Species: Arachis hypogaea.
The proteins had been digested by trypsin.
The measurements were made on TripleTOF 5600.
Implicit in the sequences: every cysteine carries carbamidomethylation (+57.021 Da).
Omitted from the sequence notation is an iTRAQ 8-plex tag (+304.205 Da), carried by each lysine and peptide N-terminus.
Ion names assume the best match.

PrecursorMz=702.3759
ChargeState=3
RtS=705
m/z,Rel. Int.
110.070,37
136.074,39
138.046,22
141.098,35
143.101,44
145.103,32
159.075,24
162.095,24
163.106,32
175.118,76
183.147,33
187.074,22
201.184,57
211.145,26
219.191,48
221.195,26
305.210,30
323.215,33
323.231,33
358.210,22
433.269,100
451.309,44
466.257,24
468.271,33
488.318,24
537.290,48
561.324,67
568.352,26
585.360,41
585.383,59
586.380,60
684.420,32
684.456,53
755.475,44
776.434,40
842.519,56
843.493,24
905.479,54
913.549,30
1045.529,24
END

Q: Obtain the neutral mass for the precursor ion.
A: 2104.106 Da, where the mass equals 3 times (m/z − 1.00728).

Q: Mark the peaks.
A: 175.118 is y1+ +R; 488.318 is y4+ +ITV; 585.383 is y5+ +P; 755.475 is y7+ +AV; 842.519 is y8+ +S; 913.549 is y9+ +A; 433.269 is b1+ +Q; 561.324 is b2+ +Q; 776.434 is b4+ +TN; 905.479 is b5+ +E; 358.210 is y3-NH3+; 568.352 is y5-NH3+; 1045.529 is b7-H2O+; 305.210 is whole tag

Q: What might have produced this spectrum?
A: QQTNETGEASAVPITVR
Reliability: very strong

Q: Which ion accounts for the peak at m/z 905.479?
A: Peak at m/z 905.479, assigned b5+: the first 5 residues (QQTNE), charge 1+.